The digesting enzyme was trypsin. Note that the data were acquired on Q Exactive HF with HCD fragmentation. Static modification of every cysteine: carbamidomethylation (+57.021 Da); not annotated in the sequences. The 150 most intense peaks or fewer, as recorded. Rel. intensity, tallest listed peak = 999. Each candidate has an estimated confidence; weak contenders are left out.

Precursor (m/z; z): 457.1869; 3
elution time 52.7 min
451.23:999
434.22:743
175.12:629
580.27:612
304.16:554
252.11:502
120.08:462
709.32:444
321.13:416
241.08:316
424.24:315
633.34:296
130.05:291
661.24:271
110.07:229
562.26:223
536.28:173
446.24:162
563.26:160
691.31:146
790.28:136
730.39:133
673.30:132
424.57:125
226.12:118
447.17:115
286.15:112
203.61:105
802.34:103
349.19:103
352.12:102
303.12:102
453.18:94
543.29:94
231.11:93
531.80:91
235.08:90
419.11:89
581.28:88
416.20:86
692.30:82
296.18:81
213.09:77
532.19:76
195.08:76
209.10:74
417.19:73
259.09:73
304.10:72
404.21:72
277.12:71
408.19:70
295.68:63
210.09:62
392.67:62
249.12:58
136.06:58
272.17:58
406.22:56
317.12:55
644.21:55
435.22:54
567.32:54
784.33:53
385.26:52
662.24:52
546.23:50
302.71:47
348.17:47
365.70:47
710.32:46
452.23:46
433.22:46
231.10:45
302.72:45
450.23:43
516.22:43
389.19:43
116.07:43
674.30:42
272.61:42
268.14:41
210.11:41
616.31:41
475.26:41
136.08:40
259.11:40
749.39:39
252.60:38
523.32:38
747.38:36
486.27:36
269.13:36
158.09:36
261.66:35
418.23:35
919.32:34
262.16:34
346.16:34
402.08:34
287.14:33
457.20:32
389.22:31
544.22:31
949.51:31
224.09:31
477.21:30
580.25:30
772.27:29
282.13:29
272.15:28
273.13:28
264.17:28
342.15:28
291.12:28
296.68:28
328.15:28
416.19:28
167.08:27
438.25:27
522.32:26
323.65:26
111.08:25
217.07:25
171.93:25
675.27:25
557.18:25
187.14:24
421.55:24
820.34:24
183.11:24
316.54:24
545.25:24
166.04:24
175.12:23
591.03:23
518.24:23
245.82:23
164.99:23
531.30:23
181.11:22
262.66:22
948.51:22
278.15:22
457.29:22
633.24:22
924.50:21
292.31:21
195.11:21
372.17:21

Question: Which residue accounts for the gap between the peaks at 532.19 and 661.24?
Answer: Taking the difference yields 129.05, in agreement with glutamate (E), residue mass 129.04.

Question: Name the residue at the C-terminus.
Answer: Residue: arginine (R).

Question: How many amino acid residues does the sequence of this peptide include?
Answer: The peptide has 10 residues.

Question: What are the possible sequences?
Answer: NHS(ph)LEEEFER
Match probability: 99%

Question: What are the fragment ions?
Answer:
y1 175.12
y2 304.16
y3 451.23
y3++ 226.12
y4 580.27
y5 709.32
b2 252.11
b3 419.11
b4 532.19
b5 661.24
b6 790.28
b7 919.32
y1-NH3 158.09
y2-H2O 286.15
y2-NH3 287.14
y3-H2O 433.22
y4-H2O 562.26
y5-H2O 691.31
y5-H2O++ 346.16
y6-H2O 820.34
b2-NH3 235.08
b3-H3PO4 321.13
b3-NH3 402.08
b4-H3PO4 434.22
b5-H3PO4 563.26
b5-NH3 644.21
b5-H3PO4++ 282.13
b6-H3PO4 692.30
b6-H2O 772.27
a5 633.24
int(EE-CO) 231.10
int(EE-H2O) 241.08
int(EF-CO) 249.12
int(EE) 259.09
int(EF-H2O) 259.11
int(EF) 277.12
H immonium 110.07
F immonium 120.08
H immonium M+1 111.08
b4-H3PO4 M+1 435.22
y3 M+1 452.23
y4 M+1 581.28
b5 M+1 662.24
y5 M+1 710.32

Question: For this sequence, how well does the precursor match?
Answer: By calculation the m/z is 457.1855, which means an error of +3.0 ppm.

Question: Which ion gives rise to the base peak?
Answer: The peak at m/z 451.23 is the ion y3, which here means the last 3 residues (FER), charge 1+.

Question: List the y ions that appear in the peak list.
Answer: y1, y2, y3, y4 and y5.

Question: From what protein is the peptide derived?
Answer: PEX5-related protein (PEX5L, Q8IYB4), residues 259 to 268.